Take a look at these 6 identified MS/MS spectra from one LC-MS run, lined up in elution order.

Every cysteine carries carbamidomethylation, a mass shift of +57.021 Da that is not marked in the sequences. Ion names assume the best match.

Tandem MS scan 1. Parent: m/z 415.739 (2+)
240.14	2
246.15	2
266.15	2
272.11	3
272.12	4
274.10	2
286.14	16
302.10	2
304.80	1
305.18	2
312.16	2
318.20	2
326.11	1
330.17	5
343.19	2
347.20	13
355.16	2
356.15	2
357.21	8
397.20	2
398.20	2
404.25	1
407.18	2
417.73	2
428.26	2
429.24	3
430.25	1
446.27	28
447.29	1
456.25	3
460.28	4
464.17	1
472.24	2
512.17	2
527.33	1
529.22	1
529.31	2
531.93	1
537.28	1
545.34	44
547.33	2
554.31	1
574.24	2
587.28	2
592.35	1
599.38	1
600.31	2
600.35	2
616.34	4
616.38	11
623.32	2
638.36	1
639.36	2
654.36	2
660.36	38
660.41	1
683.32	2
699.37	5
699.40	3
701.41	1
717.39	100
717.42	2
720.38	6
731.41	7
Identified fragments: y2 = 246.15; int. GDV = 272.12; b3 = 286.14; y3-NH3 = 330.17; y3 = 347.20; y4-H2O = 428.26; y4-NH3 = 429.24; y4 = 446.27; y5-H2O = 527.33; y5 = 545.34; y6 = 660.36; y7-H2O = 699.37; y7 = 717.39
Sequence: IGDVVTAR, probability 99%
Monoisotopic mass: 829.4658 Da | Protein match: 3-hydroxybutyryl-CoA dehydratase (CCNA_03613, A0A0H3CC15)

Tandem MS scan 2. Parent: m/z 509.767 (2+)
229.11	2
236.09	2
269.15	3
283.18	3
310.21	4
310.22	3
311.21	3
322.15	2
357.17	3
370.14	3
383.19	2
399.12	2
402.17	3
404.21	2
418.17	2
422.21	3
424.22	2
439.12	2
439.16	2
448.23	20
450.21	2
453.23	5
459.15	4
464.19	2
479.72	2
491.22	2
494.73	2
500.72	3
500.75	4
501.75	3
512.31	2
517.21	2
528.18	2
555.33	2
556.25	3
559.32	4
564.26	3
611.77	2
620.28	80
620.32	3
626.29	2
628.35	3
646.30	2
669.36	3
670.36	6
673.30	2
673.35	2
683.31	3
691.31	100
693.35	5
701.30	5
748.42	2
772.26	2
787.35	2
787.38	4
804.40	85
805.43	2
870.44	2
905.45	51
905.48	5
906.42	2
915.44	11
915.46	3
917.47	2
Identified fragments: b3-H2O = 310.22; y3 = 448.23; y8²⁺ = 453.23; y5 = 620.28; y6-H2O = 673.30; y6 = 691.31; y7-NH3 = 787.38; y7 = 804.40; y8 = 905.45
Sequence: ITLAGDWSR, probability 99%
Monoisotopic mass: 1017.5243 Da | Protein match: TonB-dependent outer membrane receptor (CCNA_01738, A0A0H3C848)

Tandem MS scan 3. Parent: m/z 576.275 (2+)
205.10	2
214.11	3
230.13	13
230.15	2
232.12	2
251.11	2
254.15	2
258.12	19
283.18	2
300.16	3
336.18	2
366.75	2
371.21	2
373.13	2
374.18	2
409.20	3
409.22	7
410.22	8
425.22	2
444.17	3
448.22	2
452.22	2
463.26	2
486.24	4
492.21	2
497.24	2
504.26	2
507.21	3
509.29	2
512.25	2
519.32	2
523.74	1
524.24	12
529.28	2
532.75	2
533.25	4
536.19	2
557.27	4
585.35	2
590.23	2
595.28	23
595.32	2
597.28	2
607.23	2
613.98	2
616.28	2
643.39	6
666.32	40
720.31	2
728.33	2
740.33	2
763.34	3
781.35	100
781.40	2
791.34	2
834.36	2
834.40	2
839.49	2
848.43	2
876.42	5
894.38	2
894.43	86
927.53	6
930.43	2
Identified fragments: a2 = 230.13; b2 = 258.12; int. IDA = 300.16; b3 = 371.21; int. DAAD = 373.13; y3 = 409.22; b4 = 486.24; y4-NH3 = 507.21; y4 = 524.24; a5 = 529.28; b5 = 557.27; y5 = 595.28; y6 = 666.32; y7-H2O = 763.34; y7 = 781.35; y8-H2O = 876.42; y8 = 894.43
Sequence: AWIDAADYAR, probability 99%
Monoisotopic mass: 1150.5407 Da | Protein match: Imidazolonepropionase related amidohydrolase (CCNA_02050, A0A0H3C824)

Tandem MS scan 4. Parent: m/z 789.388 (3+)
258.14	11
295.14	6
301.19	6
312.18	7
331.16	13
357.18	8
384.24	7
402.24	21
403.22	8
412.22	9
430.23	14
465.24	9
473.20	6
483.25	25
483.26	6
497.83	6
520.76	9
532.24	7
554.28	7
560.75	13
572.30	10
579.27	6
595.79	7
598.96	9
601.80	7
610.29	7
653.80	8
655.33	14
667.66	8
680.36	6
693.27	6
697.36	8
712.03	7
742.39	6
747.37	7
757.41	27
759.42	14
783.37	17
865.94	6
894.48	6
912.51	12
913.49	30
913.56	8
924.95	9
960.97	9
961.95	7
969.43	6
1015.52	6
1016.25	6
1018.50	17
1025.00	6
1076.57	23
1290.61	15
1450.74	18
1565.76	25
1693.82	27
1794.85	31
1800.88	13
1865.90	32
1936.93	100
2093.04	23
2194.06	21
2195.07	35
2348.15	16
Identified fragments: y2 = 312.18; b4 = 331.16; a5 = 402.24; b5-H2O = 412.22; b5 = 430.23; b6-H2O = 483.25; b7 = 572.30; b8-H2O = 655.33; y13²⁺ = 697.36; y7 = 757.41; y15²⁺ = 783.37; y9 = 913.49; y18-NH3²⁺ = 924.95; y20²⁺ = 1018.50; y10 = 1076.57; b14 = 1290.61; y14 = 1450.74; y15 = 1565.76; y16 = 1693.82; b20 = 1794.85; y18 = 1865.90; y19 = 1936.93; y21 = 2093.04; y22 = 2194.06; y22 isotope = 2195.07
Sequence: TATGVAATQDGM(+15.99)VAYGVGGALFHR, probability 99%
Monoisotopic mass: 2365.1485 Da | Protein match: TonB-dependent receptor (CCNA_03248, A0A0H3CB68)

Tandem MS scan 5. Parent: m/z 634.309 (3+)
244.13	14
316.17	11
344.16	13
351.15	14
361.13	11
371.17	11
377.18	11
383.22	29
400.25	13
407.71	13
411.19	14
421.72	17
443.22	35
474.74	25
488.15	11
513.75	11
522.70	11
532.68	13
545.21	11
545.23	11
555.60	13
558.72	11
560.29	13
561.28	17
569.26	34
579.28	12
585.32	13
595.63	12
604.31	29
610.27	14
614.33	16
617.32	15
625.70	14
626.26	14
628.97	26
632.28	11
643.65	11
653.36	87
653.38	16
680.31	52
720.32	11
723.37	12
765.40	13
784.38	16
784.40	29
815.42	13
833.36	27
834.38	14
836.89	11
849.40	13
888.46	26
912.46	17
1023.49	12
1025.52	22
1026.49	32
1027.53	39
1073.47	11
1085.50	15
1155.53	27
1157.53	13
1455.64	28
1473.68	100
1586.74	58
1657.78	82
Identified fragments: b3 = 244.13; y3 = 443.22; y9²⁺ = 513.75; y10-H2O²⁺ = 569.26; y5 = 653.36; y12²⁺ = 680.31; y6 = 784.40; y7 = 912.46; y9 = 1026.49; y10 = 1155.53; y13-H2O = 1455.64; y13 = 1473.68; y14 = 1586.74; y15 = 1657.78
Sequence: SGVAINGFEGGQMPLHMR, probability 99%
Monoisotopic mass: 1899.9084 Da | Protein match: Large ribosomal subunit protein uL15 (rplO, B8H4F3)

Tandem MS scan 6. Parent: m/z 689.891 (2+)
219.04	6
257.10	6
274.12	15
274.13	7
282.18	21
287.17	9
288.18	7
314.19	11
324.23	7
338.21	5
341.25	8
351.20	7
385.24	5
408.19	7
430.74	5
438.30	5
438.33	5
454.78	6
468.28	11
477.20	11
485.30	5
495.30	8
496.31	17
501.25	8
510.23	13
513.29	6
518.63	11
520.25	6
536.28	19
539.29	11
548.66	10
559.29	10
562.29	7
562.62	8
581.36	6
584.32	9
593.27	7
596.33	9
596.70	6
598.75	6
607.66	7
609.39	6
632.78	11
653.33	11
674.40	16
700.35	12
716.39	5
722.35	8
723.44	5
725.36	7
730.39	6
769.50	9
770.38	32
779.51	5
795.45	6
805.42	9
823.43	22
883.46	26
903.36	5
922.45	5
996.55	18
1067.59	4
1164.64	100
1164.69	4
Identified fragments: int. PAL = 282.18; b5 = 496.31; y4 = 536.28; b6 = 609.39; y6 = 770.38; y7 = 883.46; y8 = 996.55; y9 = 1067.59; y10 = 1164.64
Sequence: LTPALIAYVFDR, probability 99%
Monoisotopic mass: 1377.7656 Da | Protein match: Protein CicA (cicA, B8GX15)

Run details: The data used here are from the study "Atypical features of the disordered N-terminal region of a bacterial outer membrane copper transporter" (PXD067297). Species: Caulobacter vibrioides NA1000. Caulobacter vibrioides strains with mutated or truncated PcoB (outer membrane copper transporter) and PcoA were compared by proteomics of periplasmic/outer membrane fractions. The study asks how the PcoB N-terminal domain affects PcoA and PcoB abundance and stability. The sample: strain: NA1000; medium: PYE. Enzymatic digestion was performed using trypsin. Data were collected on timsTOF Pro.